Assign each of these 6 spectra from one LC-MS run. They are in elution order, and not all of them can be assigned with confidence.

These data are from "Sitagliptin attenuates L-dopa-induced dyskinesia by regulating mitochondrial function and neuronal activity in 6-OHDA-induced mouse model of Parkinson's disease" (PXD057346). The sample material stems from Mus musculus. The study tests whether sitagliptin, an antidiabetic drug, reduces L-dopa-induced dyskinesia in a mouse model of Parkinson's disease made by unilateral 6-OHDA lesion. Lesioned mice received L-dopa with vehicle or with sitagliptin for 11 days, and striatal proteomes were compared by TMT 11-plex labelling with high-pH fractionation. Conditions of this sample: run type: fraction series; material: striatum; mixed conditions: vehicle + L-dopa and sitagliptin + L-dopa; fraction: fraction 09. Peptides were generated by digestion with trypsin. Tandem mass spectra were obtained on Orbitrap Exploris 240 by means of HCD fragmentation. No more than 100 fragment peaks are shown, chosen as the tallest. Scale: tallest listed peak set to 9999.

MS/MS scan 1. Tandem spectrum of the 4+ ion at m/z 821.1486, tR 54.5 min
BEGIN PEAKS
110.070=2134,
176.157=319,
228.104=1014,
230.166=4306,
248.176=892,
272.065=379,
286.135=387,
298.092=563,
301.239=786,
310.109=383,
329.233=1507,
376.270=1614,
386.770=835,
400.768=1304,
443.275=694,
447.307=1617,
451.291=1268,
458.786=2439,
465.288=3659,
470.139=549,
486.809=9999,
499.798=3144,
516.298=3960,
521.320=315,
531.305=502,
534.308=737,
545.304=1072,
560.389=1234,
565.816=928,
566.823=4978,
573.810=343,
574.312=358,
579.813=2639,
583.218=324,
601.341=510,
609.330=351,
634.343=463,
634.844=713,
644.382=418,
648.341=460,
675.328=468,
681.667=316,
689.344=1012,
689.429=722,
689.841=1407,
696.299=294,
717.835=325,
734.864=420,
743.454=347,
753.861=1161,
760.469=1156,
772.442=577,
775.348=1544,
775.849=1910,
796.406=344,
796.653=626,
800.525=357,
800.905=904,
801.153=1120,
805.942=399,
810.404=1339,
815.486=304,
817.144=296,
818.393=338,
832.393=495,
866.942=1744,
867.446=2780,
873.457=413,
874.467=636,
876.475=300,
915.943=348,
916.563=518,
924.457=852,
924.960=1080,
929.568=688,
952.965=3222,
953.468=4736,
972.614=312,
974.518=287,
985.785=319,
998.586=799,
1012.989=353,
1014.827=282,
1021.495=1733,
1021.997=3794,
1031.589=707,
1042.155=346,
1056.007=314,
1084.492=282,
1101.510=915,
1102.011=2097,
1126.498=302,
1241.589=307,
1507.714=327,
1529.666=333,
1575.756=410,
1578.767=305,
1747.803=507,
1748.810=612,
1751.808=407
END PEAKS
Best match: [+229.1629]-VNK[+229.1629]EC[+47.9847]C[+57.0215]HGDLLEC[+57.0215]ADDRAELAK[+229.1629] - 0.90
Precursor mass error: -13.5 ppm | Backbone bonds with an ion: 20 of 21 | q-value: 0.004 | Organism: Mus musculus
What each peak is:
ion	m/z
Imm-H	110.07
whole tag	230.17
internal GDL	286.14
a1	301.24
internal HGD	310.11
b1	329.23
y1	376.27
b3 2+	400.77
b2	443.28
y2	447.31
y6 2+	458.79
b4 2+	465.29
internal C[+57.0215]HGD	470.14
y7 2+	516.30
y3	560.39
y8 2+	573.81
y8 2+ isotope	574.31
internal NK[+229.1629]E	601.34
y9 2+	609.33
y10 2+	689.34
y4	689.43
y10 2+ isotope	689.84
b8 2+	717.84
y11 2+	753.86
y5	760.47
b9 2+	775.35
b9 2+ isotope	775.85
b3	800.53
y12 2+	810.40
y13 2+	866.94
y13 2+ isotope	867.45
y14-NH3 2+	915.94
y6	916.56
y14 2+	924.46
y14 2+ isotope	924.96
b4	929.57
y16-NH3 2+	1012.99
y16 2+	1021.50
y16 2+ isotope	1022.00
y7	1031.59
y17 2+	1101.51
y17 2+ isotope	1102.01

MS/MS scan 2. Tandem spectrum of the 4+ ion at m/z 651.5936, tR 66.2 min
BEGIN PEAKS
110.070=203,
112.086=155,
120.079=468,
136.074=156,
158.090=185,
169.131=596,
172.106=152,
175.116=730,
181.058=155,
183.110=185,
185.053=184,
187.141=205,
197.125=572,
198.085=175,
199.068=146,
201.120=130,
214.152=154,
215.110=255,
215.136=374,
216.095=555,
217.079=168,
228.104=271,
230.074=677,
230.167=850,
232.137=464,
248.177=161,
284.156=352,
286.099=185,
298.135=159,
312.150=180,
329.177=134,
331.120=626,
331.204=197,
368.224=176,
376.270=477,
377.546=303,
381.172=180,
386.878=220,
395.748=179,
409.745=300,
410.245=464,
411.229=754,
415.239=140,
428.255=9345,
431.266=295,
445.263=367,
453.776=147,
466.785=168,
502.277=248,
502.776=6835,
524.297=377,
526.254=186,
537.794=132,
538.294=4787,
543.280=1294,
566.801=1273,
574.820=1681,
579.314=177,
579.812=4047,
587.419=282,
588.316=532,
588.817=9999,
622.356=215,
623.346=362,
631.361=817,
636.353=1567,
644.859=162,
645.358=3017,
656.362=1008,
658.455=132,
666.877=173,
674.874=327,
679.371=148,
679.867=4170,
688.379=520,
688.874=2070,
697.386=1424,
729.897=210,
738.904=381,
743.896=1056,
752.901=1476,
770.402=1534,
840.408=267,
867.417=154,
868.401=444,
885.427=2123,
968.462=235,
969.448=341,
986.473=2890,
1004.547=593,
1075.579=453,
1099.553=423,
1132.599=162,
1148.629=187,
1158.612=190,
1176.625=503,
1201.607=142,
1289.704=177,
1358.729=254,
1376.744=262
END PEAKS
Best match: [+229.1629]-K[+229.1629]AC[+57.0215]ADATLSQITN[+0.9840]NIDPVGR - 0.95
Precursor mass error: -12.9 ppm | Backbone bonds with an ion: 19 of 19 | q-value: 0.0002 | Organism: Mus musculus
What each peak is:
ion	m/z
Imm-R-NH3	112.09
y1-NH3	158.09
internal PV-CO	169.13
y1	175.12
internal LS-H2O	183.11
internal TL-CO	187.14
internal PV	197.13
internal SQ-H2O	198.09
internal TN[+0.9840]-H2O	199.07
internal LS	201.12
y2-NH3	215.11
internal TL	215.14
internal SQ	216.10
internal TN[+0.9840]	217.08
internal N[+0.9840]N	230.07
whole tag	230.17
y2	232.14
internal DPV	312.15
internal LSQ	329.18
internal TN[+0.9840]N	331.12
y3	331.20
b3 2+	409.75
y4-H2O	410.25
y4-NH3	411.23
y4	428.26
b4 2+	445.26
b5 2+	502.78
y5-NH3	526.25
b6 2+	538.29
y5	543.28
b7-H2O 2+	579.81
b1	587.42
b7 2+	588.82
b8-H2O 2+	636.35
b8 2+	645.36
y6	656.36
b2	658.46
b9-H2O 2+	679.87
b9 2+	688.87
b10-H2O 2+	743.90
b10 2+	752.90
y7	770.40
y8-H2O	867.42
y8-NH3	868.40
y8	885.43
y9-H2O	968.46
y9-NH3	969.45
y9	986.47
b5	1004.55
b6	1075.58
y10	1099.55
a7	1148.63
b7-H2O	1158.61
b7	1176.63
b8	1289.70
b9-H2O	1358.73
b9	1376.74

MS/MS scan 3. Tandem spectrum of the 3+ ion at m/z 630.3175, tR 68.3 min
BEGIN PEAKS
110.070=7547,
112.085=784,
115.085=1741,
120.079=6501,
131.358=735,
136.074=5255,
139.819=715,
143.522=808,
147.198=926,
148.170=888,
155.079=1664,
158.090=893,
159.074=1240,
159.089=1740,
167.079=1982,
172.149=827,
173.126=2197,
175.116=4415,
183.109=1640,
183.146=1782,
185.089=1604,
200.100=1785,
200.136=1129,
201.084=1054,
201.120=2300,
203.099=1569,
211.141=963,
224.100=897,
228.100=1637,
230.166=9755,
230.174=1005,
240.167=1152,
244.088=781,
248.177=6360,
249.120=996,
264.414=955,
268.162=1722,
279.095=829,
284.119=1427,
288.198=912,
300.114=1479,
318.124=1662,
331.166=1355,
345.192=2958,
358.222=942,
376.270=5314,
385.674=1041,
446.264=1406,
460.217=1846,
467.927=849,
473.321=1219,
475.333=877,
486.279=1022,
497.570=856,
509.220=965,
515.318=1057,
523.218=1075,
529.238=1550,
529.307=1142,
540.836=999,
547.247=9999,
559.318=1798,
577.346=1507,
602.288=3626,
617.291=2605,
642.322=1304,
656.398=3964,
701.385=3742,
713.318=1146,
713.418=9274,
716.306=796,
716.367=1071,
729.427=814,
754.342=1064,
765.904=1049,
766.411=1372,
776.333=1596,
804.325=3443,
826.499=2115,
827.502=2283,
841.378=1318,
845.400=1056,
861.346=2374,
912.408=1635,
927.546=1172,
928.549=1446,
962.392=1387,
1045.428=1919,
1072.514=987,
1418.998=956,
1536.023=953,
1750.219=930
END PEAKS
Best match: [+229.1629]-N[+0.9840]DSPC[+57.0215]GTTIGPILASR - 0.99
Precursor mass error: -13.6 ppm | Backbone bonds with an ion: 11 of 15 | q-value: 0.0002
What each peak is:
ion	m/z
Imm-R-NH3	112.09
y1-NH3	158.09
y1	175.12
whole tag	230.17
internal IGP	268.16
internal DSP	300.11
b1	345.19
y4	446.26
b2	460.22
b3-H2O	529.24
b3	547.25
y6	656.40
y7	713.42
a5	776.33
b5	804.33
y8	826.50
b6	861.35
y9	927.55
b7	962.39
b8-H2O	1045.43

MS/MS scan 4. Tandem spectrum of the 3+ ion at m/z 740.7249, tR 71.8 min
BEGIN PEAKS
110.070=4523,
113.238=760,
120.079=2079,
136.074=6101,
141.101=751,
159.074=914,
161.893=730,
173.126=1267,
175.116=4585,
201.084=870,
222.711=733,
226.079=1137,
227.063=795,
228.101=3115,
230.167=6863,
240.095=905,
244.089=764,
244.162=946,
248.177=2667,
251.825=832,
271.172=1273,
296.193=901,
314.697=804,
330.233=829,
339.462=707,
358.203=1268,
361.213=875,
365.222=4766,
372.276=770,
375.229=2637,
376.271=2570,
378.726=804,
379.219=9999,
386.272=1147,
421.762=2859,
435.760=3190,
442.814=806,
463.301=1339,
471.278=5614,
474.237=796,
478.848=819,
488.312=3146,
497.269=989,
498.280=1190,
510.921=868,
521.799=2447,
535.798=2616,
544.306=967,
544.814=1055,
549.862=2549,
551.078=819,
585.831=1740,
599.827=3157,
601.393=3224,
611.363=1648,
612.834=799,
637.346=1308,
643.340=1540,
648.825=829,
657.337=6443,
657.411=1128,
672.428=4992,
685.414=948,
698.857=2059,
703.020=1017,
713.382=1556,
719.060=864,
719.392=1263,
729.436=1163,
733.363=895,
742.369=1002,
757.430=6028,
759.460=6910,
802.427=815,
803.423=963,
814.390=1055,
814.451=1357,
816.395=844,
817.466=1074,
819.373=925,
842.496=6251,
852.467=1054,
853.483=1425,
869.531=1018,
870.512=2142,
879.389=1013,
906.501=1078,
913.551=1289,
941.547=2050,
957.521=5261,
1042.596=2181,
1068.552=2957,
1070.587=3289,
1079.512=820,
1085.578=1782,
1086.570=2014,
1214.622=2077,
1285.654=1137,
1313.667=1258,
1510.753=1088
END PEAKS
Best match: [+229.1629]-REIEIAEQDM[+15.9949]SALISLR via the M+1 peak - 0.99
Backbone bonds with an ion: 13 of 16 | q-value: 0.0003 | Organism: Mus musculus
What each peak is:
ion	m/z
internal SA	159.07
y1	175.12
internal AE	201.08
whole tag	230.17
internal QD	244.09
y2-NH3	271.17
b3 2+	314.70
y3-NH3	358.20
y3	375.23
b4 2+	379.22
b5 2+	435.76
b6 2+	471.28
y4	488.31
b2-NH3	498.28
b7 2+	535.80
b8 2+	599.83
y5	601.39
b3-NH3	611.36
b9-NH3 2+	648.83
b9 2+	657.34
y6	672.43
precursor-CH4SO 3+	719.06
precursor-CH4SO 3+ isotope	719.39
a4	729.44
b4	757.43
y7	759.46
y8-CH4SO	842.50
b5-NH3	853.48
b5	870.51
y8	906.50
a6	913.55
b6	941.55
y9-CH4SO	957.52
a7	1042.60
b7	1070.59
y10-CH4SO	1085.58
y11-CH4SO	1214.62
y12-CH4SO	1285.65
b9	1313.67

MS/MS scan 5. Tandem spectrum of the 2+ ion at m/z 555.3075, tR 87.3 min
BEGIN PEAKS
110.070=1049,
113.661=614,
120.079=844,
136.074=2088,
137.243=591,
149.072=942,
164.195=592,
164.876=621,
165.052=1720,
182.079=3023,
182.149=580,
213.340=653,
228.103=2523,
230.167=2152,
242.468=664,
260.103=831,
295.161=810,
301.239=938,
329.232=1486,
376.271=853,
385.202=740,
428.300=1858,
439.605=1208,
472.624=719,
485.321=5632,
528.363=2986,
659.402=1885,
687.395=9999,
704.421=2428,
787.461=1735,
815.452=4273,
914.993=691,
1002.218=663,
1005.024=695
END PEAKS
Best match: [+229.1629]-VVGAMQLY - 0.99
Precursor mass error: -13.4 ppm | Backbone bonds with an ion: 6 of 7 | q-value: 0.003
What each peak is:
ion	m/z
Imm-Y	136.07
y1	182.08
whole tag	230.17
internal MQ	260.10
y2	295.16
a1	301.24
b1	329.23
b2	428.30
b3	485.32
a5	659.40
b5	687.40
a6	787.46
b6	815.45

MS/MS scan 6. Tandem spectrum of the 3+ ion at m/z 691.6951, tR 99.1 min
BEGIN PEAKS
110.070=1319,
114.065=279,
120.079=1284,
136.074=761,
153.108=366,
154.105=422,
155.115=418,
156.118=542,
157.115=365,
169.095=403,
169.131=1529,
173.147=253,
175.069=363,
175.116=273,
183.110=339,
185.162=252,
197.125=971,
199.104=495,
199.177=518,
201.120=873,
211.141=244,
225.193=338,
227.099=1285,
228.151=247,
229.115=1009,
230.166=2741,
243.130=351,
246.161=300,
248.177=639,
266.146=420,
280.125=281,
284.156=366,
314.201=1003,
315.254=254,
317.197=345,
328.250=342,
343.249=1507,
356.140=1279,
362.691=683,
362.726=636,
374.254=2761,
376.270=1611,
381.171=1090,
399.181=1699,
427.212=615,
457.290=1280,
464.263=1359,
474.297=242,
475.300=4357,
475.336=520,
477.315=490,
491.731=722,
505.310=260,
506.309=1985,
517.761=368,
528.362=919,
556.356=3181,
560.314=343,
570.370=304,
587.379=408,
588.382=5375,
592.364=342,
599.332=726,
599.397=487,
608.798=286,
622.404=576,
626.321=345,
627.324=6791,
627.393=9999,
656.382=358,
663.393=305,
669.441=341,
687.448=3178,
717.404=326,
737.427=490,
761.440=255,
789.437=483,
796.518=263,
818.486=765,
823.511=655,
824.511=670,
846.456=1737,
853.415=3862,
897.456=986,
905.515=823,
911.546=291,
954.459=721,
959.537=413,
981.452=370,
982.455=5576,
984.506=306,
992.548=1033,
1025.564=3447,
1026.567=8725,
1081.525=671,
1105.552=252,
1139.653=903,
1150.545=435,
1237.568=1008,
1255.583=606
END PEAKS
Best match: [+229.1629]-SFYPEEVSSM[+15.9949]VLT[-18.0106]K[+229.1629] - 0.30; alternatively [+229.1629]-SFYPEEVSS[-18.0106]M[+15.9949]VLTK[+229.1629] - 0.20; alternatively [+229.1629]-SFYPEEVS[-18.0106]SM[+15.9949]VLTK[+229.1629] - 0.05; alternatively something else - 0.45
What each peak is for the leading candidate:
ion	m/z
Imm-F	120.08
Imm-Y	136.07
whole tag	230.17
b1	317.20
internal PEE	356.14
y1	376.27
b2	464.26
a3	599.33
b3	627.32
y5	818.49
b5	853.42
y6	905.52
a6	954.46
b6	982.46
y7	992.55
b7	1081.53
b8-H2O	1150.55
b9-H2O	1237.57
b9	1255.58